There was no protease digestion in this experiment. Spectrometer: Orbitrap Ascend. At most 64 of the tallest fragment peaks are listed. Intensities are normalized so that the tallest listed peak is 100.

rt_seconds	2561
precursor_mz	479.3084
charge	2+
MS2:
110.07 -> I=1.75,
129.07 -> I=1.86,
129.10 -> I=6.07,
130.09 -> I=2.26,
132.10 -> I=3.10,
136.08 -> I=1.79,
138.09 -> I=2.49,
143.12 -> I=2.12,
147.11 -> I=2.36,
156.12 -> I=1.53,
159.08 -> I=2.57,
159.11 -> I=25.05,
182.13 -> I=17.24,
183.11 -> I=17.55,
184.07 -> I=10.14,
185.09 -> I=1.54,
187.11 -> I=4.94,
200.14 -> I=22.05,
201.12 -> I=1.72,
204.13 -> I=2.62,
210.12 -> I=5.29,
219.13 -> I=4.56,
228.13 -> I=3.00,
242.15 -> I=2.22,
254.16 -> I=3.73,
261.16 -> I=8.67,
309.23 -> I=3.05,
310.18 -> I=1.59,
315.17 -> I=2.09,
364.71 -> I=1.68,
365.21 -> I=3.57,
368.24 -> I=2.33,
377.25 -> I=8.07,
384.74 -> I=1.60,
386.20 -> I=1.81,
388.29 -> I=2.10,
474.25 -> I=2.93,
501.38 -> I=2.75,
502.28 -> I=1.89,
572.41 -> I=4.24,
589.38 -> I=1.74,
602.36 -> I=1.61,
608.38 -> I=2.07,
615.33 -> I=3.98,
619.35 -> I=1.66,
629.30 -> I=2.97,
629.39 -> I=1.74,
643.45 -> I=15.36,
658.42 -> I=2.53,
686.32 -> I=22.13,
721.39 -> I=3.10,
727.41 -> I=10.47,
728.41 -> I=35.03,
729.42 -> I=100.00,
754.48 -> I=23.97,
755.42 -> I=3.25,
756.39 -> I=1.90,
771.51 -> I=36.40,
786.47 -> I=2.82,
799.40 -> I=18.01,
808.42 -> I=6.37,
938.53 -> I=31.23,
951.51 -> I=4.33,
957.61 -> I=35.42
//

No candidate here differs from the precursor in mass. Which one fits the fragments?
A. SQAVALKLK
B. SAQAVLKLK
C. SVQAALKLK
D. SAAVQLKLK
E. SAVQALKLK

Option C. Per candidate, the matched b and y ions number 5 for A, 4 for B, 9 for C, 4 for D and 6 for E.

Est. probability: 0.99
Peaks accounted for: 147.11 (y1+ +K), 388.29 (y3+ +KL), 501.38 (y4+ +L), 572.41 (y5+ +A), 643.45 (y6+ +A), 771.51 (y7+ +Q), 187.11 (b2+ +SV), 315.17 (b3+ +Q), 386.20 (b4+ +A), 129.10 (y1-H2O+), 130.09 (y1-NH3+), 754.48 (y7-NH3+), 159.11 (a2+), 957.61 (precursor+)